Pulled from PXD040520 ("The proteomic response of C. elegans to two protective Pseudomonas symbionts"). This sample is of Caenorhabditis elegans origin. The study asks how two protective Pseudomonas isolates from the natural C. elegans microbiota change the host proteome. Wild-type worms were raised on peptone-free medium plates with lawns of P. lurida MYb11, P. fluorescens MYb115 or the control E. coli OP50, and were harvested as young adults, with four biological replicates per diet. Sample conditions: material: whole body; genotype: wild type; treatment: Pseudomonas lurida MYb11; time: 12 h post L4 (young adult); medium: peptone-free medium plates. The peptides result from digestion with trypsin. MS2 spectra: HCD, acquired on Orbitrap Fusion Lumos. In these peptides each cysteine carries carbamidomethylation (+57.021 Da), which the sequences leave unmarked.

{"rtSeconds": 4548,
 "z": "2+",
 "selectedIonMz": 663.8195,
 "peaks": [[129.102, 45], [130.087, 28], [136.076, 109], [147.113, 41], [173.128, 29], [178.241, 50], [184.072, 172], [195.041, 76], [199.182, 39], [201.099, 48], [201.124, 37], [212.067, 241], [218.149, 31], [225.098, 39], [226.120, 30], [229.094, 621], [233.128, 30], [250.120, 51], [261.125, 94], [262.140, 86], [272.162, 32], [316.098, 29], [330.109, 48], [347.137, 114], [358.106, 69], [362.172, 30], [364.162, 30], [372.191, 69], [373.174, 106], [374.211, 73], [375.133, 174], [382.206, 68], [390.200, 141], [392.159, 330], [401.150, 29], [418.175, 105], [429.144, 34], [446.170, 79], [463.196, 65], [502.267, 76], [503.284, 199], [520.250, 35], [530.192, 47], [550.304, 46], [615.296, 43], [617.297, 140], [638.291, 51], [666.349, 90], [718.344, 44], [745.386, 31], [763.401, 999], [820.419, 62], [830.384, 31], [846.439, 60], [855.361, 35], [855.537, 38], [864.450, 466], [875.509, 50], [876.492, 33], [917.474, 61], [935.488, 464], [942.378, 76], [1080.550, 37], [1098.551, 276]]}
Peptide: NNYATPYLQDK
How sure: very strong, 99%
Molecular formula: C59H87N15O20 | Monoisotopic mass: 1325.6252 Da | Share of listed intensity explained: 77% | Bonds covered: 9 of 10 | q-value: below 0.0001 | Protein: Cathepsin B-like cysteine proteinase 5 (cpr-5, P43509) | Residues the ladder does not order: none
Marked peaks: 763.401 = y6, 229.094 = b2, 864.450 = y7, 935.488 = y8, 392.159 = b3, 1098.551 = y9, 212.067 = b2-NH3, 503.284 = y4, 375.133 = b3-NH3, 390.200 = y3, 617.297 = PYLQD internal, 136.076 = immonium Y, 373.174 = y3-NH3, 261.125 = PY internal, 666.349 = y5, 262.140 = y2, 446.170 = b4-NH3, 502.267 = PYLQ internal, 374.211 = PYL internal, 372.191 = y3-H2O, 382.206 = y6++, 463.196 = b4, 917.474 = y8-H2O, 846.439 = y7-H2O, 201.099 = a2, 129.102 = y1-H2O, 147.113 = y1, 1080.550 = y9-H2O, 745.386 = y6-H2O, 364.162 = a3, 233.128 = PY-CO internal, 362.172 = TPY internal, 130.087 = y1-NH3